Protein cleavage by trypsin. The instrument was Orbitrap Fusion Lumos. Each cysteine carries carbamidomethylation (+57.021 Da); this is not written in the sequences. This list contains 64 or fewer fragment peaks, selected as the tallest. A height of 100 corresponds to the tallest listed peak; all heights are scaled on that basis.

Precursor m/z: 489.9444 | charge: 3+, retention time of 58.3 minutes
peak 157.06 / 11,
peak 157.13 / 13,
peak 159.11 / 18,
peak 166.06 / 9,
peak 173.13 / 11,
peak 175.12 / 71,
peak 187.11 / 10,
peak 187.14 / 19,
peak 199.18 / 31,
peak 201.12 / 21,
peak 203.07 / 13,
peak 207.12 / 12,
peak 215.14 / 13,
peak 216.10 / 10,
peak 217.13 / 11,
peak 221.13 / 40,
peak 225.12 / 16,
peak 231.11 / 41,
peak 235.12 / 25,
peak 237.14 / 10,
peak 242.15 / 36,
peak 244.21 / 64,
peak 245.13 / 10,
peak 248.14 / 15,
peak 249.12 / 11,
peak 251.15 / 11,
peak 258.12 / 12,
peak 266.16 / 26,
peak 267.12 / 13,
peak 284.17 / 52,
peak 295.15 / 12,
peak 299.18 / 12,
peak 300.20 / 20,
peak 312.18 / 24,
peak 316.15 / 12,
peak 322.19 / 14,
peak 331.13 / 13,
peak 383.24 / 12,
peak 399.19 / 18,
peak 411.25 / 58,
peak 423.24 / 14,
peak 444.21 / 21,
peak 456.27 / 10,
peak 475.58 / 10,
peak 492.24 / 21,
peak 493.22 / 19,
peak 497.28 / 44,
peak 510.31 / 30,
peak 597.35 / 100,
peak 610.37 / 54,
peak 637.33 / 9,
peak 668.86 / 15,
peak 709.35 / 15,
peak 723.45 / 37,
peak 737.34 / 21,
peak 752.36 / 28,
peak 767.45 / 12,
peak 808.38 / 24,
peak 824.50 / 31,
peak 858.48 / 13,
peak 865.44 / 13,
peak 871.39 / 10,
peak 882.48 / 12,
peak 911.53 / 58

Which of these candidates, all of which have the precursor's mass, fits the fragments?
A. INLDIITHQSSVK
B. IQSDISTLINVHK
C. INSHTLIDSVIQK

Option B, IQSDISTLINVHK. The b and y ion matches total 0 for A, 10 for B and 0 for C.

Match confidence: very strong, 99%
Peak labels: 225.12: b2-NH3 | 242.15: b2 | 266.16: y2-H2O | 284.17: y2 | 316.15: int. SDI | 331.13: int. QSD | 383.24: y3 | 444.21: b4 | 456.27: y8^2+ | 497.28: y4 | 610.37: y5 | 668.86: y12-H2O^2+ | 723.45: y6 | 824.50: y7 | 911.53: y8